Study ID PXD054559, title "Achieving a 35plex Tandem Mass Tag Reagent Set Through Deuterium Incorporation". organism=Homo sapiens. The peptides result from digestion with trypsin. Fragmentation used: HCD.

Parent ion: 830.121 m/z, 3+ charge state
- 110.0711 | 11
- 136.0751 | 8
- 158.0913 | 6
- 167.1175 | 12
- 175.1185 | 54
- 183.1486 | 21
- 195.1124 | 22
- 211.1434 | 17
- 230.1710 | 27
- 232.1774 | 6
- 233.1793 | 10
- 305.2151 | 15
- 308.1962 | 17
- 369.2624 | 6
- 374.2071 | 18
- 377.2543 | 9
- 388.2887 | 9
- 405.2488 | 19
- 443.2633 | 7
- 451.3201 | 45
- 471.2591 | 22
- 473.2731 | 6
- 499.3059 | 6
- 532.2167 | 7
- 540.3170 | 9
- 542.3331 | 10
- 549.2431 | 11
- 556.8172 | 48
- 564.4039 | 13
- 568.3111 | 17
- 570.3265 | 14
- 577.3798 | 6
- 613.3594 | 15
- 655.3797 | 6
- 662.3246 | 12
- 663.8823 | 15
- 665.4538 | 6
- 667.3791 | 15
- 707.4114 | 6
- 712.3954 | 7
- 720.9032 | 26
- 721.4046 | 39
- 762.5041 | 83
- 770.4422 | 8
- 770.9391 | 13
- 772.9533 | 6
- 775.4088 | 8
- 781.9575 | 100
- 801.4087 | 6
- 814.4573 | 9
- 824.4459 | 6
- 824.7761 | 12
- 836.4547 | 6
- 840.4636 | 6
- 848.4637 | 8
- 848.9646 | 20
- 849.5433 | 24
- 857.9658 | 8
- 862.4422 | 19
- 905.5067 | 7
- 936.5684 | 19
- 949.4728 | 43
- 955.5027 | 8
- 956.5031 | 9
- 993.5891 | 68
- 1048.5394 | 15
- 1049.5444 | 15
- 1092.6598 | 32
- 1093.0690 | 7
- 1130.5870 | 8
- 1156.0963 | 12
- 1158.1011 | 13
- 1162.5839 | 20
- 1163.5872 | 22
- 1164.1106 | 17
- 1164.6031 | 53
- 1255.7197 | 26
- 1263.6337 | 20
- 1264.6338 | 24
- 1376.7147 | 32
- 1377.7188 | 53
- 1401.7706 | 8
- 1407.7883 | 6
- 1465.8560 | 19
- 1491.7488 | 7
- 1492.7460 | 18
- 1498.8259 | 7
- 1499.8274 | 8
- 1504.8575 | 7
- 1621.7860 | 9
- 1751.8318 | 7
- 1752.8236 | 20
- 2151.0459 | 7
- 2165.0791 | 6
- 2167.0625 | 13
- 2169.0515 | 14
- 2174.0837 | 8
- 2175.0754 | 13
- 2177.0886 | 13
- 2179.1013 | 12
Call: [+304.2071]-K[+304.2071]MEDLTNVSSLLNMER, very high
Modified residues: a TMTpro tag on the N-terminus and a TMTpro tag on K1
Elemental formula: C93[13C]14H184N24[15N]4O34S2
Calculated monoisotopic mass: 2487.3322 Da
Protein match: Centromere protein Q (CENPQ, Q7L2Z9)
Taxon: Homo sapiens
Order not fixed by the main ion series: M2-E3, N13-E15
Ions assigned: {"y1 +R": 175.1185, "y4 +NME": 549.2431, "y5 +L": 662.3246, "y6 +L": 775.4088, "y7 +S": 862.4422, "y8 +S": 949.4728, "y9 +V": 1048.5394, "y10 +N": 1162.5839, "y11 +T": 1263.6337, "y12 +L": 1376.7147, "y13 +D": 1491.7488, "y15 +ME": 1751.8318, "b1++ +[+304.2071]-K[+304.2071]": 369.2624, "b3++ +ME": 499.3059, "b4++ +D": 556.8172, "b5++ +L": 613.3594, "b6++ +T": 663.8823, "b7++ +N": 720.9032, "b8++ +V": 770.4422, "y1-NH3": 158.0913, "y4-NH3": 532.2167, "b6-NH3++": 655.3797, "b7-NH3++": 712.3954, "b10-H2O++": 848.4637, "b10-NH3++": 848.9646, "b11-NH3++": 905.5067, "precursor-NH3+++": 824.4459, "whole tag": 305.2151, "b7++ isotope": 721.4046, "b8++ isotope": 770.9391, "precursor-NH3+++ isotope": 824.7761, "y9 isotope": 1049.5444, "y10 isotope": 1163.5872, "y11 isotope": 1264.6338, "y12 isotope": 1377.7188}